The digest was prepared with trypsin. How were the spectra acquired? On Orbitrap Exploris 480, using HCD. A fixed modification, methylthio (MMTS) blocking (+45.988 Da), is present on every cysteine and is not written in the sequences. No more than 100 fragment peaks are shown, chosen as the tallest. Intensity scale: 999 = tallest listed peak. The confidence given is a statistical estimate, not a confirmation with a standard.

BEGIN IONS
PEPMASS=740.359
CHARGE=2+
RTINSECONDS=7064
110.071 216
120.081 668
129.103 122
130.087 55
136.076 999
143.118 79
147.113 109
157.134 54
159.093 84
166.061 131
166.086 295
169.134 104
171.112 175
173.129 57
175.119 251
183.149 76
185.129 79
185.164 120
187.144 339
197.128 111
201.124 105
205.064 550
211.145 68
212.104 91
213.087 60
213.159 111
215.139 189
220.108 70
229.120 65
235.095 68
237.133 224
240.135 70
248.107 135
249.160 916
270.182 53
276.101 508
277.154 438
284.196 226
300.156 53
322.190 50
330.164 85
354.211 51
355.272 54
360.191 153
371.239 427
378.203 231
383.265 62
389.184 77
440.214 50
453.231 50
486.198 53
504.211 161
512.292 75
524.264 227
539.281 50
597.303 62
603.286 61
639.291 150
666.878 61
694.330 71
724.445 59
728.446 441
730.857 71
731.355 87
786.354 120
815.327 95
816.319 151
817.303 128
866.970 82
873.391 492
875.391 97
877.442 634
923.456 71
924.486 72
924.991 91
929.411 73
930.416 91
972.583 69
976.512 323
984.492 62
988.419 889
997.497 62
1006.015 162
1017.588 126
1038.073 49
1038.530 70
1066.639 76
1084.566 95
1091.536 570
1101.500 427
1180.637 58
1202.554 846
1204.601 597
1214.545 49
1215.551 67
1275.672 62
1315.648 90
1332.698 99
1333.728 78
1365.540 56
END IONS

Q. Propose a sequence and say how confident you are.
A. M[+15.9949]GALDVCPFIPVR
Confidence: 0.99

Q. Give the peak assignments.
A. imm(F) 120.081, y7 877.442, y9 1091.536, b2 205.064, b3 276.101, y6 728.446, y3 371.239, y8 976.512, y1 175.119, b5 504.211, a3 248.107, b3-CH4SO 212.104, y12-NH3 1315.648, p-H2O 2+ 731.355, b4 389.184, b6 603.286, internal ALD 300.156, b5-H2O 486.198, y3-NH3 354.211, b6-CH4SO 539.281, b5-CH4SO 440.214

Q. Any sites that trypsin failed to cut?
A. None.

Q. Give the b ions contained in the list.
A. b2, b3, b4, b5 and b6.

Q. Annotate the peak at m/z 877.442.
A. The annotation at m/z 877.442 is y7, which stands for the last 7 residues (CPFIPVR), charge 1+.

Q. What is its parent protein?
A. Formimidoyltransferase-cyclodeaminase (Ftcd, O88618), residues 85 to 97.